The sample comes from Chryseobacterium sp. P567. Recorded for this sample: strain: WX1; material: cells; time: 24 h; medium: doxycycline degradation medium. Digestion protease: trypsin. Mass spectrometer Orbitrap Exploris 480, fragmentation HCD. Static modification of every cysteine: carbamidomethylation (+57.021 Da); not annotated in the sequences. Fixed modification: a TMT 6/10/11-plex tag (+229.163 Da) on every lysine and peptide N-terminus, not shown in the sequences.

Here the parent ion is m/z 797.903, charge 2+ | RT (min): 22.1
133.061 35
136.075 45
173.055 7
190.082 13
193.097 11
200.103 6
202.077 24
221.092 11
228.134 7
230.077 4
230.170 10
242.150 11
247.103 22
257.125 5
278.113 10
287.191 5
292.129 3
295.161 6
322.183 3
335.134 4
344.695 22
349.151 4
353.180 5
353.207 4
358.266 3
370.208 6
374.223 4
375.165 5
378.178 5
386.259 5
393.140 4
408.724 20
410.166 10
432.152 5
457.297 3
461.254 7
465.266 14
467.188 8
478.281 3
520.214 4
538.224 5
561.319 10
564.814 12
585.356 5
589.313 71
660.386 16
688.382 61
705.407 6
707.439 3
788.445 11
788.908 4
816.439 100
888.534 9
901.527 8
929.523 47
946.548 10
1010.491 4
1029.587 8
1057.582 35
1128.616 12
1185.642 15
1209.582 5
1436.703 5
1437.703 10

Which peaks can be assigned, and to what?
y1 133.061, Imm-Y 136.075, y2-NH3 173.055, y2 190.082, internal GY-CO 193.097, internal QA 200.103, internal GY 221.092, internal QV 228.134, y3-NH3 230.077, cleaved tag 230.170, internal QL 242.150, y3 247.103, internal QAG 257.125, internal GYG 278.113, b1 287.191, internal AGY 292.129, internal GYGG 335.134, internal AGYG 349.151, internal QLQ 370.208, b2 374.223, y4-NH3 393.140, y4 410.166, b3 461.254, y5 467.188, y6 538.224, a4 561.319, b4 589.313, a5 660.386, b5 688.382, a6 788.445, b6 816.439, a7 901.527, b7 929.523, a8 1029.587, b8 1057.582, b9 1128.616, b10 1185.642

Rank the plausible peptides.
GSSQVQLQAGYGGN - 0.99

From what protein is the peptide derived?
Outer membrane protein assembly factor BamA (AOB46_09045, A0A0N0ZVZ9, Chryseobacterium indologenes), residues 459 to 472 (other genes whose proteins hold it: 3).

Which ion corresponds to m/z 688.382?
mz=688.382; ion=b5; description=the first 5 residues (GSSQV), charge 1+